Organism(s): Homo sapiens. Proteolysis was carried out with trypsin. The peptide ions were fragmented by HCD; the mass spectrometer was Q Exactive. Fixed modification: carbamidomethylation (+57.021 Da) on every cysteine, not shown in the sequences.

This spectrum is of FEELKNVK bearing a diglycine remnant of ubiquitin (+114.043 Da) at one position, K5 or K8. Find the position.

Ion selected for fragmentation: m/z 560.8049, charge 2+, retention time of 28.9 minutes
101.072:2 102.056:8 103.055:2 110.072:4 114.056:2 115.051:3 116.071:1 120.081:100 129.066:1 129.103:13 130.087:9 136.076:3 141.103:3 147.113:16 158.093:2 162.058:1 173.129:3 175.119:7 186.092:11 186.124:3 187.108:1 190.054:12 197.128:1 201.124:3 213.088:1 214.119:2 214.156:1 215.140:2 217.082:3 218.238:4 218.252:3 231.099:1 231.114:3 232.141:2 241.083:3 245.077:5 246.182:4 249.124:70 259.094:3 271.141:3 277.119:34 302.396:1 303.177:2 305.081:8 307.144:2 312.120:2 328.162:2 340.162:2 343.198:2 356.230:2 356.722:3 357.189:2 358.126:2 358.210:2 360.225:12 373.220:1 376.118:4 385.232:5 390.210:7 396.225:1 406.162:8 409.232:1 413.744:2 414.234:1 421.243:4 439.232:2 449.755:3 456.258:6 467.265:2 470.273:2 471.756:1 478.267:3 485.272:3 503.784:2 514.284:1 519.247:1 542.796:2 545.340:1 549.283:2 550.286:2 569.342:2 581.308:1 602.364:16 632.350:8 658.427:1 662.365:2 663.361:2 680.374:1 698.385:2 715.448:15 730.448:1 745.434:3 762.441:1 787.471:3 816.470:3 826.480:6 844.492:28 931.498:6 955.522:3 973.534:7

For y_1 at 147.113 and y_2 at 246.182, K5 gives a match and placement on K8 gives none. So it is K5: FEELK(gg)NVK.

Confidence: very strong
Annotation: imm E = 102.06, imm F = 120.08, y_1-H2O = 129.10, y_1-NH3 = 130.09, y_1 = 147.11, NV-CO internal = 186.12, NV internal = 214.12, EE-CO internal = 231.10, EE-H2O internal = 241.08, y_2 = 246.18, a_2 = 249.12, EE internal = 259.09, b_2 = 277.12, y_3-NH3 = 343.20, LK(gg) internal = 356.23, K(gg)N internal = 357.19, y_3 = 360.23, b_3 = 406.16, y_6-H2O++ = 413.74, y_6-NH3++ = 414.23, K(gg)NV internal = 456.26, ELK(gg)-H2O internal = 467.27, LK(gg)N internal = 470.27, y_7-H2O++ = 478.27, ELK(gg) internal = 485.27, b_4 = 519.25, LK(gg)NV internal = 569.34, y_4 = 602.36, y_5 = 715.45, y_6-H2O = 826.48, y_6 = 844.49, y_7-H2O = 955.52, y_7 = 973.53